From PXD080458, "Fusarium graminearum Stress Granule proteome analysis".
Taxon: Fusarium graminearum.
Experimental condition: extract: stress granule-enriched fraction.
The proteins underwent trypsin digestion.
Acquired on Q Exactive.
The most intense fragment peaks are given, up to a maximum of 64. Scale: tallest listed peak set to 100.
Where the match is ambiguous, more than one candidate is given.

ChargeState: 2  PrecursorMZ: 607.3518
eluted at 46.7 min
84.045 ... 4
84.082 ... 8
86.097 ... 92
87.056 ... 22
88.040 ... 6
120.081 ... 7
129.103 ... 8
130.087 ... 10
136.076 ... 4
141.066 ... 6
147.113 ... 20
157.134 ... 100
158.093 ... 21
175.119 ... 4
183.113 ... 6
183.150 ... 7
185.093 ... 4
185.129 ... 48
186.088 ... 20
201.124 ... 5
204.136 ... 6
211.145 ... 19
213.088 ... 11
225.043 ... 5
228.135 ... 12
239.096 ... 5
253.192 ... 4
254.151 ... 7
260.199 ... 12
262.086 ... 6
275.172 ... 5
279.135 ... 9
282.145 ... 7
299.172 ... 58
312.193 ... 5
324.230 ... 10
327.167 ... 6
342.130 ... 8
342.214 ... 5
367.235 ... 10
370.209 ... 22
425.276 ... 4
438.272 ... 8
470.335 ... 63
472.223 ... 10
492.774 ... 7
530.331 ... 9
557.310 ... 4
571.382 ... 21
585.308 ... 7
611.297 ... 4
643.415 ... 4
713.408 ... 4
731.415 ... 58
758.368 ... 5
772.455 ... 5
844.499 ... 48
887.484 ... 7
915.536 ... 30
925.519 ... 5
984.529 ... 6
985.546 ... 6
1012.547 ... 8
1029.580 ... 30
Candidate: ALNALC(cam)TPLIK - 99%
Mods: carbamidomethylation on C6 | Monoisotopic mass: 1212.6900 Da | Precursor error: -0.8 ppm | Bonds covered: 8 of 10 | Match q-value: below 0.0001 | Source protein: Probable enoyl-CoA hydratase, mitochondrial (FUG_LOCUS122074, A0A4U9F502) | Neutral mass: 1212.689 Da | Stretches of unproven order: A1-L2, P8-L9
Peaks accounted for: 84.082 = imm. K-17, 86.097 = imm. L/I, 87.056 = imm. N, 129.103 = y1-18, 130.087 = y1-17, 147.113 = y1, 157.134 = a2, 158.093 = internal NA-28, 183.150 = internal PL-28, 185.129 = b2, 186.088 = internal NA, 211.145 = internal PL, 228.135 = internal LN, 260.199 = y2, 262.086 = internal C(cam)T, 282.145 = b3-17, 299.172 = b3, 312.193 = internal TPL, 324.230 = internal PLI, 342.214 = a4, 370.209 = b4, 425.276 = internal TPLI, 470.335 = y4, 472.223 = internal LC(cam)TP, 571.382 = y5, 713.408 = y6-18, 731.415 = y6, 844.499 = y7, 915.536 = y8, 1012.547 = y9-17, 1029.580 = y9
Likely interfering peptide: IDPDEIAALAGK [z=2] - 204.136 = y2, 275.172 = y3, 530.331 = y6, 643.415 = y7, 772.455 = y8, 887.484 = y9